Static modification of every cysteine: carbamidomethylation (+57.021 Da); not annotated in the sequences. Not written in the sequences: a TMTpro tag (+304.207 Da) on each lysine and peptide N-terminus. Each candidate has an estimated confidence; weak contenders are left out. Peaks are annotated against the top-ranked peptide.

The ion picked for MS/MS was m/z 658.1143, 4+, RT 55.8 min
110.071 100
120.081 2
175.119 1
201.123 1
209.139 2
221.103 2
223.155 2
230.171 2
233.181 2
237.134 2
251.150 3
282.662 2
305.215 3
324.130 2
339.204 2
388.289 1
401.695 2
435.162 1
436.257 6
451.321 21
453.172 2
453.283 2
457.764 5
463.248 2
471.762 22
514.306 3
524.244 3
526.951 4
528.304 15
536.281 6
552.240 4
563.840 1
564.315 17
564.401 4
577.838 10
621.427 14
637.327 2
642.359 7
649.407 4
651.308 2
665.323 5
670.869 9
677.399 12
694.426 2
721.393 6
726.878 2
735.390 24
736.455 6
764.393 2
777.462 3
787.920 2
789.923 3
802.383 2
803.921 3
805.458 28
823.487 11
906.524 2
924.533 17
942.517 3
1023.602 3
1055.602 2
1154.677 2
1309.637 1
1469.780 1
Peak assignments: 110.071 imm(H) | 201.123 VT internal | 209.139 HV-28 internal | 223.155 HL-28 internal | 237.134 HV internal | 251.150 HL internal | 305.215 cleaved tag | 324.130 GEH internal | 436.257 b1 | 451.321 y1 | 453.172 EGEH internal | 463.248 b5-17^2+ | 471.762 b5^2+ | 528.304 b6^2+ | 536.281 b11^3+ | 564.315 b2 | 564.401 y2 | 577.838 b7^2+ | 621.427 y3 | 642.359 b8^2+ | 649.407 a3 | 670.869 b9^2+ | 677.399 b3 | 726.878 b10-17^2+ | 735.390 b10^2+ | 736.455 y4 | 777.462 a4 | 787.920 y12^2+ | 803.921 b11^2+ | 805.458 b4 | 823.487 y5 | 906.524 y6-18 | 924.533 y6 | 942.517 b5 | 1023.602 y7 | 1055.602 b6 | 1154.677 b7 | 1469.780 b10
Candidates, best first:
- MQLQHLVEGEHVTSDGLK - 0.99
Calculated monoisotopic mass: 2628.4191 Da
Precursor error: +3.4 ppm
Bond coverage: 17 of 17
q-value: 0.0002
Protein match: Unconventional myosin-Vc (MYO5C, Q9NQX4)
Taxon: Homo sapiens
Order not shown by the fragments: none

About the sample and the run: Source species: Homo sapiens. Recorded for this sample: material: cells. Enzyme: trypsin. The technique used to fragment the peptides was HCD.